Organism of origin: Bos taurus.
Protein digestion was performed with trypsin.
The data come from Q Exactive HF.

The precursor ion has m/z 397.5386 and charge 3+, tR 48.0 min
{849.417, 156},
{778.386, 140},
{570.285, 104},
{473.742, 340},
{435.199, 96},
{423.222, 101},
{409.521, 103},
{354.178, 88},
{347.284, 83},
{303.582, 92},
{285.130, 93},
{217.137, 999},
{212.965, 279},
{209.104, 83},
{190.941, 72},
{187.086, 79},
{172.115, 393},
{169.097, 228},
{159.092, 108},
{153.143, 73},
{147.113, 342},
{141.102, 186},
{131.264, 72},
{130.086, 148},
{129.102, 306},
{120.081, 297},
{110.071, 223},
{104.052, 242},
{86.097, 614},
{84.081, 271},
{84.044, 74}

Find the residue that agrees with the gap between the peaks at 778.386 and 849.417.
Here the gap is 71.031, a match for alanine (A) with its residue mass of 71.037.

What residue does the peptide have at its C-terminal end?
It is lysine (K).

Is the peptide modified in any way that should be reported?
No, none to report.

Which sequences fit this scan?
MIPAAHFFEK
Match confidence: 99%

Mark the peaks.
a2+ 217.137, imm. L/I 86.097, y1+ 147.113, y8++ 473.742, y1-H2O+ 129.102, imm. F 120.081, imm. K-NH3 84.081, imm. M 104.052, internal-PA 169.097, imm. H 110.071, internal-PA-CO 141.102, y7+ 849.417, y1-NH3+ 130.086, y6+ 778.386, y4+ 570.285, y3+ 423.222, y5++ 354.178, internal-AH 209.104, imm. E-H2O 84.044

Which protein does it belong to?
10-formyltetrahydrofolate dehydrogenase (ALDH1L1, E1BMG9), residues 299 to 308.

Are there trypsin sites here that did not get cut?
The peptide contains none.